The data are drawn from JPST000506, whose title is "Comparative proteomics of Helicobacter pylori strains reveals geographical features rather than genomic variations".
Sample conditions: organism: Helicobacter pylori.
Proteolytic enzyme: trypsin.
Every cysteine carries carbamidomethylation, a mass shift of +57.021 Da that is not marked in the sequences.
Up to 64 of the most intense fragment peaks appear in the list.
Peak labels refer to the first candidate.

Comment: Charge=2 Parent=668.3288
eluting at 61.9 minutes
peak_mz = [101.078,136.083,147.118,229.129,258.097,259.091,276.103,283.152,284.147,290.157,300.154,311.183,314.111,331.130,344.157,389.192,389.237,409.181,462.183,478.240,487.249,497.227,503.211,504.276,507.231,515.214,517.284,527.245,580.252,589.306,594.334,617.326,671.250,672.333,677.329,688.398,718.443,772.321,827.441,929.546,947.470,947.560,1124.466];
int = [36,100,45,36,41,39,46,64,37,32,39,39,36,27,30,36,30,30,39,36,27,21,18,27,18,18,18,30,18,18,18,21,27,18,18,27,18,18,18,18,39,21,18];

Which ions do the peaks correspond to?
147.12: y1 +K | 389.24: y3 +LE | 504.28: y4 +D | 688.40: y6 +AL | 276.10: b2 +M[Oxidation]Q | 389.19: b3 +L | 947.47: b8 | 487.25: y4-NH3 | 258.10: b2-H2O

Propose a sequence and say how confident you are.
M[Oxidation]QLCVALDLEK - 99%

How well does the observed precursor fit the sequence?
Theoretical m/z = 668.3360, thus error = -10.7 ppm.

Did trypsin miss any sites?
No, none.